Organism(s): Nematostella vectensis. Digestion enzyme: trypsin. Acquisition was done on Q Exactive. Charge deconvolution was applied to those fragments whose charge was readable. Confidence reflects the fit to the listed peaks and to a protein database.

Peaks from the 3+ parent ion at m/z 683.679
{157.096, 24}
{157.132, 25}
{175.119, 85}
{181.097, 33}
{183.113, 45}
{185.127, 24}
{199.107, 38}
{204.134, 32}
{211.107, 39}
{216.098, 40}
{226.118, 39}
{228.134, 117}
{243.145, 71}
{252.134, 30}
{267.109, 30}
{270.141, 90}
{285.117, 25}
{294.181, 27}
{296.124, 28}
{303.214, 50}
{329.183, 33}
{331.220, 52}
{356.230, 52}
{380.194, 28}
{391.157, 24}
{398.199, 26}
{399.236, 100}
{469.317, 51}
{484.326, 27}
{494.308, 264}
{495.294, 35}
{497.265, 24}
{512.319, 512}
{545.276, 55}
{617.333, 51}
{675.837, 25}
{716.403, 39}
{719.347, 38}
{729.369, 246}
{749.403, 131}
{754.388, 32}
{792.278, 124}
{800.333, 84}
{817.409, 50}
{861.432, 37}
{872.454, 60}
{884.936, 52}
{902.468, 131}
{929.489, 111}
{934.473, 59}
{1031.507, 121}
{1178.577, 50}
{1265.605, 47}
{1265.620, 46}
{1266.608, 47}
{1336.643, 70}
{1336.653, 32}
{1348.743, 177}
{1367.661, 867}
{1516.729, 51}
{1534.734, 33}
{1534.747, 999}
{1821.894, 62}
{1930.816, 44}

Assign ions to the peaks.
175.12	y(1)
211.11	b(2)-NH3
228.13	b(2)
243.15	y(4)-H2O++
303.21	y(2)
329.18	b(3)
398.20	b(4)-H2O
497.27	b(5)-H2O
617.33	y(5)
716.40	y(6)
719.35	y(13)++
817.41	y(15)++
902.47	y(8)
1031.51	y(9)
1178.58	y(10)
1265.61	y(11)
1266.61	y(11) isotope
1336.65	y(12)
1516.73	y(14)-H2O
1534.75	y(14)
1821.89	y(17)

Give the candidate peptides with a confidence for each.
1) LNTSVPTASFEGEVNAEKR 0.99

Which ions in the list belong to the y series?
y1, y2, y5, y6, y8, y9, y10, y11, y12, y13, y14, y15 and y17.

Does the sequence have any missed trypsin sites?
Missed cleavages: 1; C-terminal to K18.